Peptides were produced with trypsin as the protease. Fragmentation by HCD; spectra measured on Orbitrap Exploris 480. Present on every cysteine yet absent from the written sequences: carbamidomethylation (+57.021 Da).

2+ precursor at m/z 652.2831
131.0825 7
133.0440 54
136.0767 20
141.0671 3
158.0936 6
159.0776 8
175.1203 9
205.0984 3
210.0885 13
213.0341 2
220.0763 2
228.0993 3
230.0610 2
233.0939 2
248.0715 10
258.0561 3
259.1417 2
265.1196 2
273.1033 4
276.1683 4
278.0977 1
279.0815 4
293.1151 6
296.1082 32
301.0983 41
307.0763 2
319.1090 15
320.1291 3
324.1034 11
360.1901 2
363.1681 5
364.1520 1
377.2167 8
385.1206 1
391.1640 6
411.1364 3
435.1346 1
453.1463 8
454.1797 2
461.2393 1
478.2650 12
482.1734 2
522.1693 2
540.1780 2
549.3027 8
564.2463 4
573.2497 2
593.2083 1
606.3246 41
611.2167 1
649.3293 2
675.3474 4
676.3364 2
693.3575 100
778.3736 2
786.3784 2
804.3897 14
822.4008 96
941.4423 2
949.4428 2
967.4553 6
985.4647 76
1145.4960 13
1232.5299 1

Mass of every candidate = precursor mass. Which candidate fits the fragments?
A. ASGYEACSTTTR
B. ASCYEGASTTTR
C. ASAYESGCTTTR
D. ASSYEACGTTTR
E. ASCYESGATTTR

Option E. A count of matched b and y ions gives 9 for A, 14 for B, 8 for C, 8 for D and 16 for E.

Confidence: firm
Peak identities: 693.3575 y7, 822.4008 y8, 985.4647 y9, 133.0440 imm. C(cam), 606.3246 y6, 301.0983 b3-H2O, 296.1082 internal CY-CO, 136.0767 imm. Y, 319.1090 b3, 804.3897 y8-H2O, 1145.4960 y10, 478.2650 y4, 324.1034 internal CY, 248.0715 internal SC, 175.1203 y1, 453.1463 internal CYE, 549.3027 y5, 159.0776 b2, 377.2167 y3, 131.0825 a2, 967.4553 y9-H2O, 158.0936 y1-NH3, 293.1151 internal YE, 276.1683 y2, 564.2463 y10-H2O 2+, 675.3474 y7-H2O, 411.1364 internal SCY, 141.0671 b2-H2O, 540.1780 internal SCYE, 220.0763 internal SC-CO, 573.2497 y10 2+, 676.3364 y7-NH3, 454.1797 a4, 265.1196 internal YE-CO, 360.1901 y3-NH3, 259.1417 y2-NH3, 230.0610 internal SC-H2O, 482.1734 b4, 1232.5299 y11, 611.2167 b5, 593.2083 b5-H2O, 461.2393 y4-NH3, 435.1346 internal CYE-H2O